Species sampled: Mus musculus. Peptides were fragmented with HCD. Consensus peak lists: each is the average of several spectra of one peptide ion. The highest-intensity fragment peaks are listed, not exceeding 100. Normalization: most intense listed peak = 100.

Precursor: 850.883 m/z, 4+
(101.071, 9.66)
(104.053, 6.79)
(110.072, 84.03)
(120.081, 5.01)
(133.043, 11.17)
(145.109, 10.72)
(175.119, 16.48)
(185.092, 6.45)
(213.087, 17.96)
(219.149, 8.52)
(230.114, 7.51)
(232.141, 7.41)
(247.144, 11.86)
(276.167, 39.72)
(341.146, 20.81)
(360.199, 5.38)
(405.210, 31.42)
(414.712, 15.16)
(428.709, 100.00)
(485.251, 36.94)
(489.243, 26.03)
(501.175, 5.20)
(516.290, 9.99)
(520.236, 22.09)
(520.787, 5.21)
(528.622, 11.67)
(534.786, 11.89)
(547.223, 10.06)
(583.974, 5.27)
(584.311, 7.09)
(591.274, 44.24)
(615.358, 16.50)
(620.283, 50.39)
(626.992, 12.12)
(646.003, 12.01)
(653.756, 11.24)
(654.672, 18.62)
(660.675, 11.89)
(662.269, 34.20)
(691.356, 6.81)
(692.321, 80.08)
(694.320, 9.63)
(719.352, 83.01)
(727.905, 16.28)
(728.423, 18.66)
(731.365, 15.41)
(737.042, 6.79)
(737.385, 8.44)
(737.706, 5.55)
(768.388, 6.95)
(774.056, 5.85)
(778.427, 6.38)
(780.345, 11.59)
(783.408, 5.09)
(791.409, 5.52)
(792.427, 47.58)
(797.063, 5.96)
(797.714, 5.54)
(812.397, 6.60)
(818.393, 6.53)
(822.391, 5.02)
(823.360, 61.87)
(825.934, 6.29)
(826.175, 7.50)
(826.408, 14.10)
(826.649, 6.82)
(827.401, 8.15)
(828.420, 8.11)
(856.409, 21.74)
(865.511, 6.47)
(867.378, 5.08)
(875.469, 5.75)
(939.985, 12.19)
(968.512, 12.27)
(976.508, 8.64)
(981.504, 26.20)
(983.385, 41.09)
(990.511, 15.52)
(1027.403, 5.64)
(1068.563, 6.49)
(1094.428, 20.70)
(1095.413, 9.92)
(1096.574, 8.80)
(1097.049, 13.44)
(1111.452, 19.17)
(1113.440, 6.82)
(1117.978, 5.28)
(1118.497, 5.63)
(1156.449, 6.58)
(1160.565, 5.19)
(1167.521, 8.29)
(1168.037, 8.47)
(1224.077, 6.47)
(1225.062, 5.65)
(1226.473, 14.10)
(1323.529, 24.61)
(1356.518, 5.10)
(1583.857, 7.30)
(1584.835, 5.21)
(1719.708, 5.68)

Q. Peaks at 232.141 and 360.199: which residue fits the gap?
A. It works out to 128.058, which fits glutamine (Q) (residue mass 128.059).

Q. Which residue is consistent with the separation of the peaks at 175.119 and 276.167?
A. For a gap of 101.048, the match is threonine (T), with residue mass 101.048.

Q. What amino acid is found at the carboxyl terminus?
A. R = arginine.

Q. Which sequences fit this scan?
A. (itraq4)-SQEMVHLVNK(itraq4)EPS(ph)ETPDQC(cam)MTADETR
Match probability: 90%
Next best: (itraq4)-SQEMVHLVNK(itraq4)EPSET(ph)PDQC(cam)MTADETR (confidence 5%)
Too few site-determining ions to place the modification firmly.

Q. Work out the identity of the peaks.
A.
ion	m/z
imm(Q)	101.071
imm(M)	104.053
imm(H)	110.072
imm(C(cam))	133.043
whole tag	145.109
y1	175.119
int PD-28	185.092
int PD	213.087
b1	232.141
y2	276.167
int PDQ	341.146
b2	360.199
y3	405.210
b6(2+)	428.709
b7(2+)	485.251
b3	489.243
int PDQC(cam)	501.175
int NK(itraq4)E	516.290
y4	520.236
b11(3+)	528.622
b8(2+)	534.786
y9-18(2+)	547.223
y5	591.274
int VNK(itraq4)E	615.358
b4	620.283
y11-17(2+)	653.756
y11(2+)	662.269
a5	691.356
y6	692.321
b5	719.352
b10(2+)	727.905
b11(2+)	792.427
y7	823.360
a6	828.420
b6	856.409
b13-98(2+)	875.469
b14-98(2+)	939.985
y8	983.385
b15-98(2+)	990.511
b8	1068.563
y9-17	1094.428
y9-17 iso1	1095.413
y9	1111.452
y19-98(2+)	1167.521
y19-98(2+) iso1	1168.037
y20-98(2+)	1224.077
y10	1226.473
y11	1323.529
b11	1583.857
b11 iso1	1584.835
y15-98	1719.708

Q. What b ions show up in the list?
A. b1, b2, b3, b4, b5, b6, b7, b8, b10 and b11.

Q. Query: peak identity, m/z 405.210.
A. m/z 405.210, ion y3, the last 3 residues (ETR), charge 1+.

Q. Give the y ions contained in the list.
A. y1, y2, y3, y4, y5, y6, y7, y8, y9, y10 and y11.